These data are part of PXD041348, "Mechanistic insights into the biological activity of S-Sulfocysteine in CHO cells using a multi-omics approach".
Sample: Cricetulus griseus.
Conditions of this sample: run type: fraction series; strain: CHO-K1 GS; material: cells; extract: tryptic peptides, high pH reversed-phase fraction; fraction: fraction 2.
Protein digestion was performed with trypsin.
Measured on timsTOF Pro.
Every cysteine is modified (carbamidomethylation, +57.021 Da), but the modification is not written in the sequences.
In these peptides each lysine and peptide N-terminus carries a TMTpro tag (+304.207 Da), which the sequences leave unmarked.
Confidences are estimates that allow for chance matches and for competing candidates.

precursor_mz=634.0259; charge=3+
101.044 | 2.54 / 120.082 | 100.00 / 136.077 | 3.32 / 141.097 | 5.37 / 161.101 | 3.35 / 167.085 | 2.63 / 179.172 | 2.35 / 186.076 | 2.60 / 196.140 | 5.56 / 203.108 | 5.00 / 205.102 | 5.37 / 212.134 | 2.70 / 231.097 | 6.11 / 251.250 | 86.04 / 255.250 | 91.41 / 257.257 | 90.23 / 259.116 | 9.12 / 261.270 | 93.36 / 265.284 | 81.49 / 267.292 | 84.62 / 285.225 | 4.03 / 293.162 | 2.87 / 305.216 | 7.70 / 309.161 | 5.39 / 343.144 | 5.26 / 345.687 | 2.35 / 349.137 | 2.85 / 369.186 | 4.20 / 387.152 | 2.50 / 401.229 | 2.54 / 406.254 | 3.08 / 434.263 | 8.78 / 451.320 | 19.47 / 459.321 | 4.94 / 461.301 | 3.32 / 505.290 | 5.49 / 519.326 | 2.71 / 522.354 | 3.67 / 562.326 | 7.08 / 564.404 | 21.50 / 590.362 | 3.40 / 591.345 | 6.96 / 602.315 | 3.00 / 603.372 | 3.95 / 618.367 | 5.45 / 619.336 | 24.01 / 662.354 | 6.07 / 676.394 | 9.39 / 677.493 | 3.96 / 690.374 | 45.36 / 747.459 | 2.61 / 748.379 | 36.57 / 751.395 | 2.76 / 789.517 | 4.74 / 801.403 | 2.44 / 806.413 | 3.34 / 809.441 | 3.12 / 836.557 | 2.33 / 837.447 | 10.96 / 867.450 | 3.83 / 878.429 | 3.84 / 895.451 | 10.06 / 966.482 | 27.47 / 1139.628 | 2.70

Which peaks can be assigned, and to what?
y1 at 451.32 | y2 at 564.40 | y3 at 677.49 | b1 at 434.26 | b2 at 505.29 | b3 at 619.34 | b4 at 690.37 | b5 at 837.45 | b6 at 966.48 | b3-NH3 at 602.32 | a1 at 406.25 | a3 at 591.35 | int EEQ at 387.15 | immonium F at 120.08 | tag ion at 305.22

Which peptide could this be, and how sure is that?
1. EANAFEEQLLK 0.99